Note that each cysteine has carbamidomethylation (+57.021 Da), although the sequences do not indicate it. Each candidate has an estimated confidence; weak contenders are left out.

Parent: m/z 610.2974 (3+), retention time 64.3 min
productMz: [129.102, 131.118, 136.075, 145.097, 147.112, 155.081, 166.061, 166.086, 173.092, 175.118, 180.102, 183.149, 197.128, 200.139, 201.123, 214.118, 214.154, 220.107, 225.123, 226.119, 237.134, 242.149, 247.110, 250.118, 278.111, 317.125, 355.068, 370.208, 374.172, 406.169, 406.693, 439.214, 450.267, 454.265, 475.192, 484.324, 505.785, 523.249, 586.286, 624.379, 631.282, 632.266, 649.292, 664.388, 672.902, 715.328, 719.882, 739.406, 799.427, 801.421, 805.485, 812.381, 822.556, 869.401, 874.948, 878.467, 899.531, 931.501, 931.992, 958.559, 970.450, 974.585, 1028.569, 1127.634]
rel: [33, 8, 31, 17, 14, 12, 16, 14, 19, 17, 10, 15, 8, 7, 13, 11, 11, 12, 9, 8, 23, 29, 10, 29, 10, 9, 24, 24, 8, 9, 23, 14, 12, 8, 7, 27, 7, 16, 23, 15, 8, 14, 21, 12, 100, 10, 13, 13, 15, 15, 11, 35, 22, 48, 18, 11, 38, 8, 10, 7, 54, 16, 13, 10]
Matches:
- NYQSVGPITGPEFYEK - 99%
Theoretical neutral mass: 1827.8679 Da; Share of listed intensity explained: 34%; Backbone bonds with an ion: 10 of 15; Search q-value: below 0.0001; Measured neutral mass: 1827.870 Da; Stretches of unproven order: N1-Y2, S4-G6, P7-I8, Y14-E15
Peak annotations:
- 129.102: y1-H2O
- 136.075: immonium Y
- 147.112: y1
- 250.118: a2
- 278.111: b2
- 374.172: int PEF
- 406.169: b3
- 406.693: y6^2
- 439.214: y3
- 475.192: b4-H2O
- 586.286: y4
- 631.282: b6-H2O
- 632.266: b6-NH3
- 649.292: b6
- 715.328: y5
- 812.381: y6
- 869.401: y7
- 970.450: y8

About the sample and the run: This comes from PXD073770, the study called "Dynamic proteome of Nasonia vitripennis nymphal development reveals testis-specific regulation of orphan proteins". This one is from Nasonia vitripennis. The protease used was trypsin. Acquisition was done on Q Exactive HF.